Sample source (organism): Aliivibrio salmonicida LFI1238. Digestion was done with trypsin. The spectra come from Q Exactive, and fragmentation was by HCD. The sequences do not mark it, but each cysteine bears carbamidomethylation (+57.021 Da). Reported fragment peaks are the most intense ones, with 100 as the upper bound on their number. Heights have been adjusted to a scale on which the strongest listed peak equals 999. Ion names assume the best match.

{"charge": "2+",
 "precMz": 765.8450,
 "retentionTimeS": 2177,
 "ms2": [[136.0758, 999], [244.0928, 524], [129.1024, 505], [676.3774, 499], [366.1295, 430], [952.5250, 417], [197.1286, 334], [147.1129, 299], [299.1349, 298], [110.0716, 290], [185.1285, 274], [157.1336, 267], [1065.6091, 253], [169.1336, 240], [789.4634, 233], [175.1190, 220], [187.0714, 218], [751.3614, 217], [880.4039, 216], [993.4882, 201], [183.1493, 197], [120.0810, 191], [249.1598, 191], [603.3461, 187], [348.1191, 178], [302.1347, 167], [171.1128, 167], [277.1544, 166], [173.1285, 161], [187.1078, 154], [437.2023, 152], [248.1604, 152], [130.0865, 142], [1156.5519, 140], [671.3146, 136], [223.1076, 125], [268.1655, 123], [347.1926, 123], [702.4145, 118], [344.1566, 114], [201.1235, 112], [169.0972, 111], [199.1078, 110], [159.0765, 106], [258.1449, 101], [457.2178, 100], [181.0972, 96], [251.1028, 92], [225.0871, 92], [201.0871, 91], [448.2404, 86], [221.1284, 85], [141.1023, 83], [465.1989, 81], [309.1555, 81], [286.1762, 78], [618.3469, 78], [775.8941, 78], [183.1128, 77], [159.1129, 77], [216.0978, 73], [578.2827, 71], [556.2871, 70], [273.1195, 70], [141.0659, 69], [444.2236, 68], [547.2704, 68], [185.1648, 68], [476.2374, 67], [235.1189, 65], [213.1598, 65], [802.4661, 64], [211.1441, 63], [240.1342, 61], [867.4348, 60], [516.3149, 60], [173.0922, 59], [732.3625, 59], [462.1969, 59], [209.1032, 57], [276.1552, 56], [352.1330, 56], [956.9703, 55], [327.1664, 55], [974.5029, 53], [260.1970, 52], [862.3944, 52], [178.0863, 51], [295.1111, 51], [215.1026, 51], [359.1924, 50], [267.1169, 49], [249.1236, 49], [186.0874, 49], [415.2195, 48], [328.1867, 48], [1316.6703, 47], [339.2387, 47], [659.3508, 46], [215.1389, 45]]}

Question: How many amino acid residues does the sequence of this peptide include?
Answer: The peptide has 14 residues.

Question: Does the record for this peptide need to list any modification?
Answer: Modifications to report: none.

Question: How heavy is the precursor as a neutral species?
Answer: Taking the proton mass 1.00728 off the m/z and then multiplying by 2 gives 1529.675 Da.

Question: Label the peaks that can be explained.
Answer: y1 (147.1129), y2 (276.1552), y3 (347.1926), y4 (476.2374), y5 (547.2704), y7 (751.3614), y8 (880.4039), y9 (993.4882), y10 (1156.5519), b2 (187.0714), b3 (244.0928), y1-H2O (129.1024), y1-NH3 (130.0865), y2-H2O (258.1449), y8-H2O (862.3944), a2 (159.0765), a3 (216.0978), int GMY (352.1330), imm(F) (120.0810), imm(Y) (136.0758)

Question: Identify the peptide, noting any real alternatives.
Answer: GEGMYLEGFAEAEK, 99%
Likely also present: IATVTNFPHGNDDIAIAVAETK, 3+, precursor 766.40. Ions: b2 (185.1285), y2 (248.1604), b3 (286.1762), y4 (448.2404), y6 (618.3469), y8 (802.4661), y13 (1316.6703)